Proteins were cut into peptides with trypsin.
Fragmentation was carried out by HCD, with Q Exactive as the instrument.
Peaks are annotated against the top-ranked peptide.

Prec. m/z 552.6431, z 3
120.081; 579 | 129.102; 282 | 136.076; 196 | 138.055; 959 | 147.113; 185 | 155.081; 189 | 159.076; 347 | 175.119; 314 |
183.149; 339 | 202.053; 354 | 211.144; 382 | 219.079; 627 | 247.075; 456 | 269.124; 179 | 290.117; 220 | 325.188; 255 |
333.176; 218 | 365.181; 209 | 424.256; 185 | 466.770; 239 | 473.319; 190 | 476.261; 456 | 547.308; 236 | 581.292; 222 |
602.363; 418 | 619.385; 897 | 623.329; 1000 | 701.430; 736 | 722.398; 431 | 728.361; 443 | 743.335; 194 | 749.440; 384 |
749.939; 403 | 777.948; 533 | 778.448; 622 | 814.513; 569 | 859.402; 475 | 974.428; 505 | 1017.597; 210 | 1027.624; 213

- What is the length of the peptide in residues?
  Residues: 15.

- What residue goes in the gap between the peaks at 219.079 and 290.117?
  The gap amounts to 71.038; the matching residue is alanine (A) at residue mass 71.037.

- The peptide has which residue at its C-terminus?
  Arginine, written R.

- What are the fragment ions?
  175.119 (y1 +R) | 473.319 (y4 +AVK) | 602.363 (y5 +E) | 701.430 (y6 +V) | 814.513 (y7 +I) | 1027.624 (y9 +NV) | 619.385 (y11++ +PL) | 219.079 (b2 +SM) | 290.117 (b3 +A) | 743.335 (b7) | 325.188 (int(PLN)) | 424.256 (int(PLNV))

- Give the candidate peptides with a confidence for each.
  SMAEPLNVIVEAVKR (confidence 99%)

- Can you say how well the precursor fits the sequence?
  The error is -0.1 ppm, given a calculated m/z of 552.6432.

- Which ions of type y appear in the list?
  y1, y4, y5, y6, y7, y9 and y11.

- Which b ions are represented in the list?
  b2, b3 and b7.

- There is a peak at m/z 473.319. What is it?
  m/z 473.319 is due to y4, that is, the last 4 residues (AVKR), charge 1+.